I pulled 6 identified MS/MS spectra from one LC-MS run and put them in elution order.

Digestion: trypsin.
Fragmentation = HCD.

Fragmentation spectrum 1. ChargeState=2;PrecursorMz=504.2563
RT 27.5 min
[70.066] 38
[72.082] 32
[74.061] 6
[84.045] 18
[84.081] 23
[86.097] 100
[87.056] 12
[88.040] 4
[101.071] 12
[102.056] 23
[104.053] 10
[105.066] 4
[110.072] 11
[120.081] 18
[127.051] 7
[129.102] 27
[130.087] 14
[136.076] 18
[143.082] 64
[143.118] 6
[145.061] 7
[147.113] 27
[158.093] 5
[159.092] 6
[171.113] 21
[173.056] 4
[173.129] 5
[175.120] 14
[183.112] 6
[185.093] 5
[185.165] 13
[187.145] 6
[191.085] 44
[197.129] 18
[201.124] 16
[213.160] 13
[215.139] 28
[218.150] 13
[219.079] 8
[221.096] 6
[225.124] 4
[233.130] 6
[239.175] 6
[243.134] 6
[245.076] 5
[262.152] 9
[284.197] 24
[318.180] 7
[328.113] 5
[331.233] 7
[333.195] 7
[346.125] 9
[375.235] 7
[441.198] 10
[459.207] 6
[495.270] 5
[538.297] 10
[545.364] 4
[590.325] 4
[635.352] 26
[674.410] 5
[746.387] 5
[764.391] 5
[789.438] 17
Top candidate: SMDETLIAK
How sure: 0.90
Precursor error: -2.4 ppm
Cleavages seen: 6 of 8
Measured neutral mass: 1006.498 Da
Residues the ladder does not order: S1-M2, T5-L6
Peak labels: 86.097: imm(L/I), 191.085: a2, 129.102: y1-H2O, 147.113: y1, 102.056: imm(E), 84.081: imm(K-NH3), 84.045: imm(E-H2O), 789.438: y7, 201.124: y2-NH3, 130.087: y1-NH3, 218.150: y2, 104.053: imm(M), 346.125: internal DET, 219.079: b2, 331.233: y3, 459.207: internal DETL, 74.061: imm(T), 328.113: internal DET-H2O, 674.410: y6, 88.040: imm(D), 545.364: y5

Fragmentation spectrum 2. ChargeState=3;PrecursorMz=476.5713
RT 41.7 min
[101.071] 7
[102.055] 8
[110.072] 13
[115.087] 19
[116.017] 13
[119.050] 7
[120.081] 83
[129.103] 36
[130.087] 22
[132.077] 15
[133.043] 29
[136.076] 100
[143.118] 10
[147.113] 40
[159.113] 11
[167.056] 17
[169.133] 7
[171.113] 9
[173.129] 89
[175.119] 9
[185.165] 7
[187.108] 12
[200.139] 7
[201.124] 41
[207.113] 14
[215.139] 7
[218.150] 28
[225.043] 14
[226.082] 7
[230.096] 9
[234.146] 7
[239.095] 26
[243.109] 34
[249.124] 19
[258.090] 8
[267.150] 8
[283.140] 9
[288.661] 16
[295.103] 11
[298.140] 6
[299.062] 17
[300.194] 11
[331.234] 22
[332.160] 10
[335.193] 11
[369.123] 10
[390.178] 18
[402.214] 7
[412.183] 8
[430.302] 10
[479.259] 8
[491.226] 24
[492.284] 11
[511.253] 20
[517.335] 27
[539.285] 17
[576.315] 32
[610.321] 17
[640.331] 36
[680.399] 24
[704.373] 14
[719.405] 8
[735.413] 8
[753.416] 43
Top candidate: NQFTPC(cam)YSVLAK
How sure: 0.99
Precursor error: +0.4 ppm
Cleavages seen: 9 of 11
Measured neutral mass: 1426.692 Da
Residues the ladder does not order: N1-Q2, P5-C6
Peak labels: 136.076: imm(Y), 120.081: imm(F), 201.124: y2-NH3, 147.113: y1, 129.103: y1-H2O, 243.109: b2, 133.043: imm(C(cam)), 218.150: y2, 517.335: y5, 680.399: y6, 491.226: b4, 130.087: y1-NH3, 331.234: y3, 511.253: y9-NH3++, 249.124: internal FT, 390.178: b3, 187.108: internal SV, 159.113: internal SV-CO, 300.194: internal SVL, 430.302: y4, 230.096: internal PC(cam)-CO, 258.090: internal PC(cam), 226.082: b2-NH3, 101.071: imm(Q), 200.139: y2-H2O

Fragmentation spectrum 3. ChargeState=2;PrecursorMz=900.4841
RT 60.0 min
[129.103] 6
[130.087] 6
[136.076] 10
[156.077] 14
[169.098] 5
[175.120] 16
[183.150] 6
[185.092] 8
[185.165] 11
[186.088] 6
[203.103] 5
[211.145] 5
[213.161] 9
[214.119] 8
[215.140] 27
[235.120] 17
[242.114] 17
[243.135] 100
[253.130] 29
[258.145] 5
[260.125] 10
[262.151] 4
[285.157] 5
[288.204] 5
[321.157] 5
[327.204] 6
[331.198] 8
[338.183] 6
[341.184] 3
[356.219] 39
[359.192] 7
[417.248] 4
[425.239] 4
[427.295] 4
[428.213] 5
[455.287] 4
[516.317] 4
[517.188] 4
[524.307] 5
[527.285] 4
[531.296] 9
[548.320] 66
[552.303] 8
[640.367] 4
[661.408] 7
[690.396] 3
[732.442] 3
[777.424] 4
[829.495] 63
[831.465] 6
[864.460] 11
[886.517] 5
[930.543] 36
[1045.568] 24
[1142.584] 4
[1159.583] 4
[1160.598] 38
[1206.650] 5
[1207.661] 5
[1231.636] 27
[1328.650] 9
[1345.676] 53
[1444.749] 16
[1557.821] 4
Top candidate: LEIVNADDTPALPIYR
How sure: 0.99
Precursor error: +4.0 ppm
Cleavages seen: 13 of 15
Measured neutral mass: 1798.954 Da
Residues the ladder does not order: L1-E2, P13-I14
Peak labels: 243.135: b2, 548.320: y4, 829.495: y7, 1345.676: y12, 356.219: b3, 1160.598: y10, 930.543: y8, 1231.636: y11, 215.140: a2, 1045.568: y9, 175.120: y1, 1444.749: y13, 185.165: internal IV-CO, 136.076: imm(Y), 531.296: y4-NH3, 1328.650: y12-NH3, 213.161: internal IV, 552.303: b5-NH3, 214.119: internal VN, 661.408: y5, 327.204: internal IVN, 338.183: y2, 183.150: internal LP-CO, 186.088: internal NA, 285.157: internal VNA, 321.157: y2-NH3, 169.098: internal PA, 211.145: internal LP, 1557.821: y14, 455.287: b4, 1142.584: y10-H2O, 427.295: a4, 640.367: b6, 732.442: y6

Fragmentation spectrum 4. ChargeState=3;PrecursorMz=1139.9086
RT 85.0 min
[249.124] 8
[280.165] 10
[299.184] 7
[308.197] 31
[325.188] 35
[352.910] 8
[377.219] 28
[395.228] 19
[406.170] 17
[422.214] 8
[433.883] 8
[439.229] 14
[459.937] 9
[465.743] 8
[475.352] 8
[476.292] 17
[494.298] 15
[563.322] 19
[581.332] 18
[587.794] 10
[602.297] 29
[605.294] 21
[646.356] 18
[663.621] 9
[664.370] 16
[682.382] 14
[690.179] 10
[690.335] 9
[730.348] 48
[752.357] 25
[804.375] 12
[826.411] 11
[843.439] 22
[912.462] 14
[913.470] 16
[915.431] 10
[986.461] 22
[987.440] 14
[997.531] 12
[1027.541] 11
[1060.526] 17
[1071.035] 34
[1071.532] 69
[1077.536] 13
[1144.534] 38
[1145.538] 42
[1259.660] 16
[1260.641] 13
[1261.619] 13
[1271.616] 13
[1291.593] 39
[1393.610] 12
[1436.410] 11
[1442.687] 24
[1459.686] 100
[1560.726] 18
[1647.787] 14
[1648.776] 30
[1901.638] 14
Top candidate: SIPVQNYQISFPPLSVSTPAFGTSFFENSQK
How sure: 0.90
Precursor error: +3.2 ppm
Cleavages seen: 9 of 30
Measured neutral mass: 3416.704 Da
Residues the ladder does not order: S1-F11, P12-V16, P19-A20, G22-T23, S24-F25, E27-K31
Peak labels: 1459.686: y13, 1071.532: y20++ isotope, 730.348: y13++, 1145.538: y10 isotope, 1291.593: y11, 1144.534: y10, 325.188: internal PVQ, 1071.035: y20++, 308.197: internal PPL, 602.297: internal PVQNY, 752.357: y6, 1442.687: y13-NH3, 986.461: y8, 605.294: y5, 395.228: internal PPLS, 581.332: internal PPLSVS, 1560.726: y14, 406.170: internal QNY, 1259.660: b11-H2O, 913.470: b8-H2O isotope, 494.298: internal PPLSV, 439.229: internal PVQN, 912.462: b8-H2O, 1647.787: y15, 1260.641: b11-NH3, 280.165: b3-H2O

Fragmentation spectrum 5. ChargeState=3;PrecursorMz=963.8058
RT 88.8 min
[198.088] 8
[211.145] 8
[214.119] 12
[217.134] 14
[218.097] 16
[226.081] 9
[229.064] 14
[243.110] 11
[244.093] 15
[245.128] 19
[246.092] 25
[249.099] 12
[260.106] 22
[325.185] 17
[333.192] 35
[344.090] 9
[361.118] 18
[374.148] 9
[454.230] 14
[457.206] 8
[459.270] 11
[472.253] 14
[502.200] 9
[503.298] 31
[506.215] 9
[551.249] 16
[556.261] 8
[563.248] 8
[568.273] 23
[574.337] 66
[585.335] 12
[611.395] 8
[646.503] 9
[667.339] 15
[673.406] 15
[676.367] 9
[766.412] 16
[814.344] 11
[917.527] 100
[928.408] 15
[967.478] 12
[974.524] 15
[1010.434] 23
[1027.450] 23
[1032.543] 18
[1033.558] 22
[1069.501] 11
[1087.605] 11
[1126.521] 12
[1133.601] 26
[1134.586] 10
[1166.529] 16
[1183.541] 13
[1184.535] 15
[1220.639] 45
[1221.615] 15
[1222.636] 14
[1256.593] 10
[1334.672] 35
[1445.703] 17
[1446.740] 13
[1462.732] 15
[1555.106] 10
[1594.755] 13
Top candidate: NMDPLNENVVGLMQNSTDPFVAGIWK
How sure: 0.99
Precursor error: +4.1 ppm
Cleavages seen: 16 of 25
Measured neutral mass: 2888.396 Da
Residues the ladder does not order: N1-M2, P4-E7, N8-V9, L12-M13, P19-F20, G23-I24, W25-K26
Peak labels: 917.527: y8, 574.337: y5, 1220.639: y11, 1334.672: y12, 333.192: y2, 503.298: y4, 1133.601: y10, 246.092: b2, 1010.434: b9-NH3, 568.273: internal PLNEN, 1027.450: b9, 260.106: internal MQ, 245.128: internal PF, 1032.543: y9, 361.118: b3, 325.185: internal PLN, 1445.703: y13-NH3, 1166.529: b11-NH3, 218.097: a2, 673.406: y6, 667.339: internal PLNENV, 1462.732: y13, 1184.535: b11 isotope, 244.093: internal NE, 472.253: internal PFVAG, 454.230: internal PLNE, 217.134: internal PF-CO, 229.064: b2-NH3, 1183.541: b11, 1126.521: b10, 214.119: internal NV, 243.110: internal QN, 459.270: y8++, 814.344: b7, 374.148: internal MQN, 226.081: internal NE-H2O, 344.090: b3-NH3, 457.206: internal NENV, 211.145: internal PL

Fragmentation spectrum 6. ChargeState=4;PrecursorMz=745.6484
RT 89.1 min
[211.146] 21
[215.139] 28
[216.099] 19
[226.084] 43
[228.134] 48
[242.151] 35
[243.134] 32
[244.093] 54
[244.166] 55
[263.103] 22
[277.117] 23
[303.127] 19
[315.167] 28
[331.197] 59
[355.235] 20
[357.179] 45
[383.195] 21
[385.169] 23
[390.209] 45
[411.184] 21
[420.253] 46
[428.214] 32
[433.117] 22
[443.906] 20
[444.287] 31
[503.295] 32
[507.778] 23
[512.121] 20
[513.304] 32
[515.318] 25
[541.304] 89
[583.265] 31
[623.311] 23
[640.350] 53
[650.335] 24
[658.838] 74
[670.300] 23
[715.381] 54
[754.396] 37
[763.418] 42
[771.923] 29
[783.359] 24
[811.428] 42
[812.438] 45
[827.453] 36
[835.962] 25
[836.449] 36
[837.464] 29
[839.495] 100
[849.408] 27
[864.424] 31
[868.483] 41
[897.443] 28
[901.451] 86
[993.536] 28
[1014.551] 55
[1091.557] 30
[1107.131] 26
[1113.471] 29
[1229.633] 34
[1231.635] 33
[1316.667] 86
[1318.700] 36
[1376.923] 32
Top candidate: AIENLPIENESVQLISNTLFNHLTNR
How sure: 0.99
Precursor error: +6.2 ppm
Cleavages seen: 14 of 25
Measured neutral mass: 2978.564 Da
Residues the ladder does not order: A1-N4, P6-N9, E10-V12, N17-T18, T24-R26
Peak labels: 541.304: b5, 901.451: y7, 1316.667: y11, 658.838: y11++, 1014.551: y8, 715.381: y12++, 640.350: y5, 390.209: y3, 357.179: internal IEN, 763.418: y13-NH3++, 754.396: y6, 1229.633: y10, 428.214: b4, 503.295: y4, 513.304: a5, 771.923: y13++, 993.536: y17++, 315.167: internal SVQ, 835.962: y14++, 650.335: y11-NH3++, 670.300: internal PIENES, 507.778: y8++, 411.184: b4-NH3, 355.235: internal QLI